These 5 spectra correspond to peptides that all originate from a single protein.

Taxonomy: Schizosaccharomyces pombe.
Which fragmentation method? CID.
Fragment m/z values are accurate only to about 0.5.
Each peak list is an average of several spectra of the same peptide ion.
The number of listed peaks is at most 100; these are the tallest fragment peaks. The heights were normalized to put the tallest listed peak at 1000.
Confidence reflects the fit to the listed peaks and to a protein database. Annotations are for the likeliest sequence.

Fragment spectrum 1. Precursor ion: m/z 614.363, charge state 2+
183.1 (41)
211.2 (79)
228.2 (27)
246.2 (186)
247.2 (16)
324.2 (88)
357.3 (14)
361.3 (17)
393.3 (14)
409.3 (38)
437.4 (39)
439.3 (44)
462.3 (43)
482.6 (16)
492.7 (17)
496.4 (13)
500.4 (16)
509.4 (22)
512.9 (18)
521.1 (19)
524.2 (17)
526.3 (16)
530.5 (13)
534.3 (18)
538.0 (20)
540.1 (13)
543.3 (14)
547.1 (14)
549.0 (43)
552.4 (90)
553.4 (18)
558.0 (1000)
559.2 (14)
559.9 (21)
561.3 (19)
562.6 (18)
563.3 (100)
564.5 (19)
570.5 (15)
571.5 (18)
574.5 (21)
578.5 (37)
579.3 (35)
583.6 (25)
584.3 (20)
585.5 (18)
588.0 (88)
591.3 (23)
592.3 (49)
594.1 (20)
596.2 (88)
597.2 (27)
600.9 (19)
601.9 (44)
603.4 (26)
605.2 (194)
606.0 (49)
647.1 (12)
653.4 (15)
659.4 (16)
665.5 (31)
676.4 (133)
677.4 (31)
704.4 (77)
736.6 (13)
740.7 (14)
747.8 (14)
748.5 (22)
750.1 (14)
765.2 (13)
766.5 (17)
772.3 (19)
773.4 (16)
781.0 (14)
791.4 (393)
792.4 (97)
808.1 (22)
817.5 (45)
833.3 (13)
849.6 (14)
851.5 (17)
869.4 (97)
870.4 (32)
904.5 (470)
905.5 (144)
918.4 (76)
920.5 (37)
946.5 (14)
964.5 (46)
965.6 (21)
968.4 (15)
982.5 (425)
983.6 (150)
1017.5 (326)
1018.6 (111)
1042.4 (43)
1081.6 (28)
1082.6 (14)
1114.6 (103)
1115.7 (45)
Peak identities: 558.0 y10 2+ | 904.5 y8 | 982.5 b9 | 791.4 y7 | 1017.5 y9 | 605.2 p-H2O 2+ | 246.2 y2 | 983.6 b9 isotope | 905.5 y8 isotope | 676.4 y6 | 1018.6 y9 isotope | 1114.6 y10 | 563.3 y5 | 792.4 y7 isotope | 552.4 b5 | 324.2 b3 | 211.2 b2 | 964.5 b9-H2O | 1115.7 y10 isotope | 462.3 y4 | 183.1 a2 | 437.4 b4 | 409.3 a4 | 665.5 b6 | 677.4 y6 isotope | 1081.6 b10 | 228.2 y2-H2O | 509.4 y9 2+ | 748.5 b7-H2O | 965.6 b9-H2O isotope | 553.4 b5 isotope | 1082.6 b10 isotope
Putative peptide: IPILDLTTDVK, firm

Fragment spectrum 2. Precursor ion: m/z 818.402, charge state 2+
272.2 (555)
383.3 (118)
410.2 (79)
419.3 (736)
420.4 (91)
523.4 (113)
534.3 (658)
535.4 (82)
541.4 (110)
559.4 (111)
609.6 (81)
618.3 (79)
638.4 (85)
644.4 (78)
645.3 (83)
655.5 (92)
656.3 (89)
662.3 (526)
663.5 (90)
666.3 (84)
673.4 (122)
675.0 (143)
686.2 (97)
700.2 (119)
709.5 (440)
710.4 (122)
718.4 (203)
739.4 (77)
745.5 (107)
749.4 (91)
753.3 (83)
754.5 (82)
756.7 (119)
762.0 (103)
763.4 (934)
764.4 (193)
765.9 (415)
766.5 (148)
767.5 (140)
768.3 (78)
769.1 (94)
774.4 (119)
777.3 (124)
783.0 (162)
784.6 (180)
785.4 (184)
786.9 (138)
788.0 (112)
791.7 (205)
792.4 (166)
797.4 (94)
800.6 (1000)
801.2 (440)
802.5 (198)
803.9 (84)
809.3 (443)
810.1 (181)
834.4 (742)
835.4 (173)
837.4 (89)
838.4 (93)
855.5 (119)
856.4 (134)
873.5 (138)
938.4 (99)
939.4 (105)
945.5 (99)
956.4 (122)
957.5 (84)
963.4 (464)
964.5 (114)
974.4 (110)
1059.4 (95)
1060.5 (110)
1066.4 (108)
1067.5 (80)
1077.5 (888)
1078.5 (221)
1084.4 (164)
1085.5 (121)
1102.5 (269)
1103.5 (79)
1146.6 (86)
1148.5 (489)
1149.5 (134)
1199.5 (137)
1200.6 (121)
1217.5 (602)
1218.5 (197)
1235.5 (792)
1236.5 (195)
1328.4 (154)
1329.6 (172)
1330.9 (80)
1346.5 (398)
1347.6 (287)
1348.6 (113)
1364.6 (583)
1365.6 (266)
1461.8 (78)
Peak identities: 763.4 y6 | 1077.5 y9 | 1235.5 y11 | 834.4 y7 | 419.3 y3 | 534.3 y4 | 1217.5 b12 | 1364.6 b13 | 272.2 y2 | 662.3 y5 | 1148.5 y10 | 963.4 y8 | 809.3 p-H2O 2+ | 1102.5 b11 | 1365.6 b13 isotope | 1078.5 y9 isotope | 718.4 y13 2+ | 802.5 b8 | 1236.5 y11 isotope | 764.4 y6 isotope | 785.4 b8-NH3 | 835.4 y7 isotope | 675.0 y12 2+ | 873.5 b9 | 1199.5 b12-H2O | 1149.5 y10 isotope | 856.4 b9-NH3 | 956.4 b10-H2O | 673.4 b7 | 1200.6 b12-H2O isotope | 774.4 a8 | 855.5 b9-H2O | 383.3 b4-H2O | 964.5 y8 isotope | 1348.6 y12 | 559.4 b6 | 974.4 b10 | 1060.5 y9-NH3 | 762.0 y14 2+ | 420.4 y3 isotope | 957.5 b10-H2O isotope | 645.3 y5-NH3 or a7 | 535.4 y4 isotope | 1103.5 b11 isotope | 618.3 y11 2+ | 644.4 y5-H2O | 1461.8 b14
Putative peptide: ISSLSANEATQDFPR, firm

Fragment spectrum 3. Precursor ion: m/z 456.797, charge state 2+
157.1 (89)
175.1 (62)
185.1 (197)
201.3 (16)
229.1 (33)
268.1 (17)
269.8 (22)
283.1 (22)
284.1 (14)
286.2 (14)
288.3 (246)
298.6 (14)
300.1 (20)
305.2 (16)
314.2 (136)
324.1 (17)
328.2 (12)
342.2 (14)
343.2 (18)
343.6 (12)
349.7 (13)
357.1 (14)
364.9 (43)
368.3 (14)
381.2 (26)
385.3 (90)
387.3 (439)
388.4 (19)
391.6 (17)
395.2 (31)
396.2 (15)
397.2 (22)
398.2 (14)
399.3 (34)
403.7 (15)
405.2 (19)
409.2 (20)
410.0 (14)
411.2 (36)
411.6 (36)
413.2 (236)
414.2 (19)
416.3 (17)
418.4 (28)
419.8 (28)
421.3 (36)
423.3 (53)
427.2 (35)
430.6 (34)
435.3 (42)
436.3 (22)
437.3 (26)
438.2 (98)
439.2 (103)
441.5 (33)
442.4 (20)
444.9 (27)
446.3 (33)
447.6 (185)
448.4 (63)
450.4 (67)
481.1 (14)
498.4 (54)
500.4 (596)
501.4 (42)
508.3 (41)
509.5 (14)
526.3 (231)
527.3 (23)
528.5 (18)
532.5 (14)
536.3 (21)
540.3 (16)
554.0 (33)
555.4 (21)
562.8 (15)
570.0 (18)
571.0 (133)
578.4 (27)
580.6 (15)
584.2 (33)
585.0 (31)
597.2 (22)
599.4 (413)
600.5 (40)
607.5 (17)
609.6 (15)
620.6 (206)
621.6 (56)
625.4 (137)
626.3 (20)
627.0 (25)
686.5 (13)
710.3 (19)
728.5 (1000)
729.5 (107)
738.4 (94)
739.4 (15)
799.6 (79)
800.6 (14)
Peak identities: 728.5 y6 | 500.4 y4 | 387.3 y3 | 599.4 y5 | 288.3 y2 | 413.2 b4 | 526.3 b5 | 185.1 b2 | 447.6 p-H2O 2+ | 625.4 b6 | 314.2 b3 | 729.5 y6 isotope | 738.4 b7 | 385.3 a4 | 157.1 a2 or y1-H2O | 799.6 y7 | 175.1 y1 | 501.4 y4 isotope | 508.3 b5-H2O | 600.5 y5 isotope | 395.2 b4-H2O | 527.3 b5 isotope | 626.3 b6 isotope | 414.2 b4 isotope | 388.4 y3 isotope | 739.4 b7 isotope | 800.6 y7 isotope
Putative peptide: LAEVLVLR, firm

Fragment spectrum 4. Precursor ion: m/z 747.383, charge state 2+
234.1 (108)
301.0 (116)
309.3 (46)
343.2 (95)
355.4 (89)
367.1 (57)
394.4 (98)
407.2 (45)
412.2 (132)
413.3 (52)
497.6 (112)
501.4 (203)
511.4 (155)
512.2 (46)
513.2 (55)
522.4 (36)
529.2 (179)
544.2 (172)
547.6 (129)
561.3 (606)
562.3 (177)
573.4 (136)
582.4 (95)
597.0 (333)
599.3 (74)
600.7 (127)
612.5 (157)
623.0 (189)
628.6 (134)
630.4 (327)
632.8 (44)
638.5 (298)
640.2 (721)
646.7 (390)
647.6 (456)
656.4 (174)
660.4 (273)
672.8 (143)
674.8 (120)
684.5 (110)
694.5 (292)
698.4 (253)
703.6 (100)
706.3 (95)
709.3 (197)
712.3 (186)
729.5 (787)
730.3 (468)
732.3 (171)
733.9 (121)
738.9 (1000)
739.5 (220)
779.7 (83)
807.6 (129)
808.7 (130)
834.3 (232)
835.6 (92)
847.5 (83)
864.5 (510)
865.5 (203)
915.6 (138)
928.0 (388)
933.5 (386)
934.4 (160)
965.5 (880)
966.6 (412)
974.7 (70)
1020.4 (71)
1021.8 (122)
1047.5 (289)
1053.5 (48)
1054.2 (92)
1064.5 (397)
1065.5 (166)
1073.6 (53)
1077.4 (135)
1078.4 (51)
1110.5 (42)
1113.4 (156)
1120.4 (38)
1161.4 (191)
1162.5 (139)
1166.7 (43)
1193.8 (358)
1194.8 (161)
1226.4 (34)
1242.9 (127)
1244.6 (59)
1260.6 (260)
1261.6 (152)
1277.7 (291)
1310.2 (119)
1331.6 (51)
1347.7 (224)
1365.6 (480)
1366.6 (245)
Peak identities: 965.5 y9 | 561.3 y5 | 864.5 y8 | 1365.6 y13 | 966.6 y9 isotope | 1064.5 y10 | 933.5 b9 | 1193.8 y11 | 630.4 b6 | 1047.5 b10 | 660.4 y6 | 1260.6 b12 | 1366.6 y13 isotope | 834.3 b8 | 1347.7 b13 | 865.5 y8 isotope | 529.2 b5 | 562.3 y5 isotope | 1065.5 y10 isotope | 1194.8 y11 isotope | 934.4 b9 isotope | 1261.6 b12 isotope | 412.2 b4-H2O | 234.1 y2
Putative peptide: KGDEVTGFVNNVSK, firm

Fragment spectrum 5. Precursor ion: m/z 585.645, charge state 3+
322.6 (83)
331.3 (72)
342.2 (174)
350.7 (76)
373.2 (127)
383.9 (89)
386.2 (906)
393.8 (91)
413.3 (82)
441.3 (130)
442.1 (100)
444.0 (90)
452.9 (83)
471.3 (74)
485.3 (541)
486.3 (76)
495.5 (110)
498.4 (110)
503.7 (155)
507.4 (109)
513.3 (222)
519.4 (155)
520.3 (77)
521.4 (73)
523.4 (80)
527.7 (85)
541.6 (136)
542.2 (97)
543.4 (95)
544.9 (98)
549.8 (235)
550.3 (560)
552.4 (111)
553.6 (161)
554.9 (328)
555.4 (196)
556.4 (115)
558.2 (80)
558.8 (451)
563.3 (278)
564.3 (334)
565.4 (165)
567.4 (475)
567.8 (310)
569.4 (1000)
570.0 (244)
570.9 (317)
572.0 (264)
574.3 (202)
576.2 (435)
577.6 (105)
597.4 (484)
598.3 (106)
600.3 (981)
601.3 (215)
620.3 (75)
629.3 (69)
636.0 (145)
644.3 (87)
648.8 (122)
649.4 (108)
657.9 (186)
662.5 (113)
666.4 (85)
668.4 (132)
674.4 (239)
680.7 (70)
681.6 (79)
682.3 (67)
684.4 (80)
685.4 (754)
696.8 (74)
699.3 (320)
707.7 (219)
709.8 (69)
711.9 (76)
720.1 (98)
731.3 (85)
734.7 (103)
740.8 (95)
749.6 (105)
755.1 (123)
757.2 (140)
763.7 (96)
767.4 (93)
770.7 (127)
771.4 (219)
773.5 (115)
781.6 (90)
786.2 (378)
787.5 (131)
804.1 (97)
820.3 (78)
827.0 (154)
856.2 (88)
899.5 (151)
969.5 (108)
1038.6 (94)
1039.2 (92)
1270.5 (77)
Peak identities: 569.4 b11-H2O 2+ | 600.3 y5 | 386.2 y3 | 685.4 b13 2+ | 485.3 y4 | 597.4 b6 | 786.2 y7 | 699.3 y6 | 601.3 y5 isotope | 657.9 y12 2+ | 342.2 b3 | 899.5 y8 | 636.0 b12 2+ | 441.3 b4 or y8-H2O 2+ | 969.5 b9 | 598.3 b6 isotope | 393.8 y7 2+ | 1270.5 b12 | 486.3 y4 isotope | 620.3 y11-H2O 2+ | 629.3 y11 2+ | 682.3 y6-NH3
Putative peptide: NNLVGVC(cam)VLSVDVPNR, firm

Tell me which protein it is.
rRNA biogenesis protein rrp5 (rrp5, O74835).